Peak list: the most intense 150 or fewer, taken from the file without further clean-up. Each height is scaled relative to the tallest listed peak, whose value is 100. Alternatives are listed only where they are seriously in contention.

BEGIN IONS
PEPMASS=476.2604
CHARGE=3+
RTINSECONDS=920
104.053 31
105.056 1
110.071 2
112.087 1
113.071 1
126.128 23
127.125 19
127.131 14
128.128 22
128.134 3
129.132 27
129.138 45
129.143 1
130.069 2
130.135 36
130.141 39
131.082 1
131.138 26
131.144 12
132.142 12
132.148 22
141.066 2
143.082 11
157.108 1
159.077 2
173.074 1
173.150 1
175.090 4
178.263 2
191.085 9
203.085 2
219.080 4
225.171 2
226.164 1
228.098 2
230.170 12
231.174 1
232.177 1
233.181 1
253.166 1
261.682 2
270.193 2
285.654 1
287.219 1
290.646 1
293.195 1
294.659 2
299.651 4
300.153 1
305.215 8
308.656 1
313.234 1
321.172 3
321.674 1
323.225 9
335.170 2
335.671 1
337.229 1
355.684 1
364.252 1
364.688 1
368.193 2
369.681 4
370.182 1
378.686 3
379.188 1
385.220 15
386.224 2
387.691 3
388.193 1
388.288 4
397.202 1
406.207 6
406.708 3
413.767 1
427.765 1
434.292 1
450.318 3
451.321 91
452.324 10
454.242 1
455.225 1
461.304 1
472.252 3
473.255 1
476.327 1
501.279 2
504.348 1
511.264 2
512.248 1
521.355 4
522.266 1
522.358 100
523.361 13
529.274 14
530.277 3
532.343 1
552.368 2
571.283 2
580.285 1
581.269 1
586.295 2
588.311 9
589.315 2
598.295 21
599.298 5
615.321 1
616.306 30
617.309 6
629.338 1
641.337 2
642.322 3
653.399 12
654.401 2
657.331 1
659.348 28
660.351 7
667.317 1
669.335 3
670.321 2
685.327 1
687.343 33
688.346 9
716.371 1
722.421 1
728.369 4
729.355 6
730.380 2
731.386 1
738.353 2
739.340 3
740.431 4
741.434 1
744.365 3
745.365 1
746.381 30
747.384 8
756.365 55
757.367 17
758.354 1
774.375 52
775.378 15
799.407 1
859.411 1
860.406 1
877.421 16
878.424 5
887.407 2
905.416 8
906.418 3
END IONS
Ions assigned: 451.321 is y1+; 226.164 is y1++; 522.358 is y2+; 261.682 is y2++; 653.399 is y3+; 740.431 is y4+; 270.193 is b2+; 385.220 is b3+; 472.252 is b4+; 529.274 is b5+; 616.306 is b6+; 308.656 is b6++; 687.343 is b7+; 774.375 is b8+; 387.691 is b8++; 905.416 is b9+; 434.292 is y1-NH3+; 504.348 is y2-H2O+; 722.421 is y4-H2O+; 253.166 is b2-NH3+; 368.193 is b3-NH3+; 454.242 is b4-H2O+; 455.225 is b4-NH3+; 511.264 is b5-H2O+; 512.248 is b5-NH3+; 598.295 is b6-H2O+; 299.651 is b6-H2O++; 669.335 is b7-H2O+; 670.321 is b7-NH3+; 335.170 is b7-H2O++; 756.365 is b8-H2O+; 378.686 is b8-H2O++; 887.407 is b9-H2O+; 501.279 is a5+; 588.311 is a6+; 659.348 is a7+; 746.381 is a8+; 877.421 is a9+; 131.082 is internal SA-CO; 141.066 is internal SA-H2O; 159.077 is internal SA; 175.090 is internal MA-CO; 191.085 is internal SM-CO; 203.085 is internal MA; 219.080 is internal SM; 104.053 is imm(M); 112.087 is imm(R-NH3); 305.215 is cleaved tag; 126.128 is reporter; 127.125 is reporter; 127.131 is reporter; 128.128 is reporter; 128.134 is reporter; 129.132 is reporter; 129.138 is reporter; 129.143 is reporter; 130.135 is reporter; 130.141 is reporter; 131.138 is reporter; 131.144 is reporter; 132.142 is reporter; 132.148 is reporter; 105.056 is imm(M) 13C; 300.153 is b6-H2O++ 13C; 335.671 is b7-H2O++ 13C; 379.188 is b8-H2O++ 13C; 386.224 is b3+ 13C; 388.193 is b8++ 13C; 452.324 is y1+ 13C; 473.255 is b4+ 13C; 523.361 is y2+ 13C; 530.277 is b5+ 13C; 589.315 is a6+ 13C; 599.298 is b6-H2O+ 13C; 617.309 is b6+ 13C; 654.401 is y3+ 13C; 660.351 is a7+ 13C; 688.346 is b7+ 13C; 741.434 is y4+ 13C; 747.384 is a8+ 13C; 757.367 is b8-H2O+ 13C; 775.378 is b8+ 13C; 878.424 is a9+ 13C; 906.418 is b9+ 13C
Possible sequences:
- RLDSGSASMAK(tmtpro) [secure]
Modifications: a TMTpro tag on K11
Elemental formula: C52[13C]7H104N16[15N]2O20S
Calculated mass: 1425.7571 Da
Explained intensity: 88%
Cleavages seen: 9 of 10
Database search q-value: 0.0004
Protein match: Long-chain specific acyl-CoA dehydrogenase, mitochondrial (Acadl, P51174)
Species: Mus musculus
Residues whose order the peaks leave open: R1-L2

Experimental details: Sample from Mus musculus. Conditions of this sample: material: heart. The peptides result from digestion with trypsin. Mass spectrometer: Orbitrap Fusion Lumos. Fragmentation method: HCD.